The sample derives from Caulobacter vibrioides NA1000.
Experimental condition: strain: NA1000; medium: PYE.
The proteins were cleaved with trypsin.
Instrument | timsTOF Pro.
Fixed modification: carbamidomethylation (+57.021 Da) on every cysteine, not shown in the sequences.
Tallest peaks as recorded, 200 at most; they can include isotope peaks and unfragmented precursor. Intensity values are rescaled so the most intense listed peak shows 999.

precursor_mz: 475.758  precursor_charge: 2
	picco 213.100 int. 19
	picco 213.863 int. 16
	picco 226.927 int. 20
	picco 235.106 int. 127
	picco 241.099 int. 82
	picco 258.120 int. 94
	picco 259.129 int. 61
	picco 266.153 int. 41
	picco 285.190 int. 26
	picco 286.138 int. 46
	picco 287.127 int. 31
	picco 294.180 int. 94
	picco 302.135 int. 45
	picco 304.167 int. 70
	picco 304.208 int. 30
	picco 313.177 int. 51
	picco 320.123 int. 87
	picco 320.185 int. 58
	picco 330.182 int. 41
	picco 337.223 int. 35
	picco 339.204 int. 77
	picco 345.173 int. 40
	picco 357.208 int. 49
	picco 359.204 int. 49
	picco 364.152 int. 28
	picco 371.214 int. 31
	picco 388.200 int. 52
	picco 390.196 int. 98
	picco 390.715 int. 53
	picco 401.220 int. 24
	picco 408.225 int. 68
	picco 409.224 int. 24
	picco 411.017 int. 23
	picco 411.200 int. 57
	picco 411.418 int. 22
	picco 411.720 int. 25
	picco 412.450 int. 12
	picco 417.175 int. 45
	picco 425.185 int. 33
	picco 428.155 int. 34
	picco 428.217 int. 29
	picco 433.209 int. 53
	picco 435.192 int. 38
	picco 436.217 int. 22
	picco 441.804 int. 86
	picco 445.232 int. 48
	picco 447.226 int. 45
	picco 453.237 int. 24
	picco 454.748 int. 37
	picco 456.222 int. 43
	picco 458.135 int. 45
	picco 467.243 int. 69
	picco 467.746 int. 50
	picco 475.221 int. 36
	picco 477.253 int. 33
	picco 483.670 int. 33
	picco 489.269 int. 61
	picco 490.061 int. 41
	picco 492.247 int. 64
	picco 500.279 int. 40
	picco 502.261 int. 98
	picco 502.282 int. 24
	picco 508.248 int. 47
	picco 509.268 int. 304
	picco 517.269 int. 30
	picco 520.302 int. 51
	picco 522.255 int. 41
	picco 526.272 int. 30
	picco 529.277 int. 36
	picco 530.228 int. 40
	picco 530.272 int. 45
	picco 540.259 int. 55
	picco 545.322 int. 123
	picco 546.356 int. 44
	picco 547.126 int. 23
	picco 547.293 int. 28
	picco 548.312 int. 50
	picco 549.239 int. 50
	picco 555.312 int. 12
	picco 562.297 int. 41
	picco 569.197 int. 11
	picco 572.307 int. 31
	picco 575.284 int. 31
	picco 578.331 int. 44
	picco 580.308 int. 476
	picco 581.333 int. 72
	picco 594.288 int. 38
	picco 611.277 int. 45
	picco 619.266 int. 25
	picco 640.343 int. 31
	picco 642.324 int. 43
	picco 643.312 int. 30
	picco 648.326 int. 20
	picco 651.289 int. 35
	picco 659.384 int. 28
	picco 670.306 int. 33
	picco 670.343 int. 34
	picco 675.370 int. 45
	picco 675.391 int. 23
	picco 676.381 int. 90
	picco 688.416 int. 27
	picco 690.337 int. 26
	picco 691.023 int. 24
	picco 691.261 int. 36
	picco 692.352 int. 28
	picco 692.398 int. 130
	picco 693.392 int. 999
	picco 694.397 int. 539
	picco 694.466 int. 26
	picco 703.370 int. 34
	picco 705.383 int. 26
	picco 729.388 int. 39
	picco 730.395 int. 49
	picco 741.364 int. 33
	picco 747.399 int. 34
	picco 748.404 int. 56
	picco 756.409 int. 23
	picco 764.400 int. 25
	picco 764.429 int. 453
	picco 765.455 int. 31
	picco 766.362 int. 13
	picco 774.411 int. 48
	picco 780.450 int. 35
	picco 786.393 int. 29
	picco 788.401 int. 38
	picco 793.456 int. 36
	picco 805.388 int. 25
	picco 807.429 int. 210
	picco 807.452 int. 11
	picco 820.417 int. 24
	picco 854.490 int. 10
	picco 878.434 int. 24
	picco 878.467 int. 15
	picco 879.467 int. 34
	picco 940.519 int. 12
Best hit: WALATNFK
ID confidence: firm
Next best: n/a
Calculated mass: 949.5022 Da
Share of listed intensity explained: 40%
Cleavages seen: 6 of 7
Protein's organism: Caulobacter vibrioides
Order taken from the database: F7-K8
Fragment annotation:
b2: 258.120
y2: 294.180
b3: 371.214
y3: 408.225
parent-NH3 2+: 467.243
parent-NH3 2+ 13C: 467.746
y4-NH3: 492.247
y4: 509.268
y5-H2O: 562.297
y5: 580.308
y6-H2O: 675.370
y6: 693.392
y6 13C: 694.397
y7-NH3: 747.399
y7: 764.429
b7-H2O: 786.393